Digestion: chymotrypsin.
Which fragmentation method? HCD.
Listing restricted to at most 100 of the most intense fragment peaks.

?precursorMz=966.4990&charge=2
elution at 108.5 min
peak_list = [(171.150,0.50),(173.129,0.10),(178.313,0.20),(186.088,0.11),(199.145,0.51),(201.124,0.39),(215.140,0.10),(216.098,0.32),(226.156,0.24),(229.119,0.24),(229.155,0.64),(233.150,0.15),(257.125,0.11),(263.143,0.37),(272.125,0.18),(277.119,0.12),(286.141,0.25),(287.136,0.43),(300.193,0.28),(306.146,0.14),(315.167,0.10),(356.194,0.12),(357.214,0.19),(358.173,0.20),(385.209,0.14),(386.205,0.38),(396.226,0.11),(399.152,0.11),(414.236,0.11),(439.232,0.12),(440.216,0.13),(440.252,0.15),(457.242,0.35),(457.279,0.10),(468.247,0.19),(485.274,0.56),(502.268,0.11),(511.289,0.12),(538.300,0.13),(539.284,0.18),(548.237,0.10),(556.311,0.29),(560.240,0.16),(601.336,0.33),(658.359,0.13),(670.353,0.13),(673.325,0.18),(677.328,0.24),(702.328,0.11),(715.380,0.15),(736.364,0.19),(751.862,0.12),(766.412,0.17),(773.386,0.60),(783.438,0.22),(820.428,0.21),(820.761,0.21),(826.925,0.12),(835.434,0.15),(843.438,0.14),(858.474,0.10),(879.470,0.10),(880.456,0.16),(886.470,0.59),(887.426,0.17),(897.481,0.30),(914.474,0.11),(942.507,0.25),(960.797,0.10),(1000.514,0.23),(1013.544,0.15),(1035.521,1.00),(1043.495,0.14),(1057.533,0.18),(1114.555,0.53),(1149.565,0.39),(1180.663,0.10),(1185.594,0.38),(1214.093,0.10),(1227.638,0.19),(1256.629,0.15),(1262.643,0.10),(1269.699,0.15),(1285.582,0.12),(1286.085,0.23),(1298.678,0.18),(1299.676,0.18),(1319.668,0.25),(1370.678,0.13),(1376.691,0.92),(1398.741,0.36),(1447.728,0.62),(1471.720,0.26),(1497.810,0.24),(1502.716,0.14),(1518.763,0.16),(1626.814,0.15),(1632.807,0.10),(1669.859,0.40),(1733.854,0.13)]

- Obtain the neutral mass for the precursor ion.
  1930.983 Da, which is the difference m/z − 1.00728 multiplied by 2.

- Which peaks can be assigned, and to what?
  171.15 [a2]; 173.13 [internal VT-CO]; 186.09 [internal NA]; 199.15 [b2]; 201.12 [internal VT]; 216.10 [internal TN]; 226.16 [internal PK]; 229.12 [internal EV]; 257.13 [internal NAA]; 263.14 [y2]; 272.13 [internal VGD]; 277.12 [internal FE]; 286.14 [internal EVG]; 287.14 [internal TNA]; 300.19 [b3]; 315.17 [internal VTN]; 358.17 [internal TNAA]; 385.21 [internal VGDI]; 386.21 [internal VTNA]; 396.23 [b4-H2O]; 414.24 [b4]; 457.28 [a5]; 468.25 [b5-NH3]; 485.27 [b5]; 502.27 [internal PKFE]; 538.30 [b6-H2O]; 539.28 [b6-NH3]; 556.31 [b6]; 601.34 [internal PKFEV]; 658.36 [internal PKFEVG]; 670.35 [b8]; 766.41 [b9-NH3]; 783.44 [b9]; 826.93 [b17-NH3 2+]; 835.43 [b17 2+]; 879.47 [b10-H2O]; 880.46 [b10-NH3]; 897.48 [b10]; 1035.52 [y9]; 1149.57 [y10]; 1262.64 [y11]; 1269.70 [b13]; 1319.67 [y12]; 1376.69 [y13]; 1398.74 [b14]; 1447.73 [y14]; 1497.81 [b15]; 1518.76 [y15]; 1632.81 [y16]; 1669.86 [b17]; 1733.85 [y17]

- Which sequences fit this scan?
  VVTNAAGGLNPKFEVGDIM
P(correct): 99%

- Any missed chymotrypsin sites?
  The sequence shows 2: after L9 and F13.

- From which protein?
  Purine nucleoside phosphorylase (PNP, P00491), residues 112 to 130.

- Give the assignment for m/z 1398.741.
  m/z 1398.741, ion b14, the first 14 residues (VVTNAAGGLNPKFE), charge 1+.

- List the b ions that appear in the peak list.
  b2, b3, b4, b5, b6, b8, b9, b10, b13, b14, b15 and b17.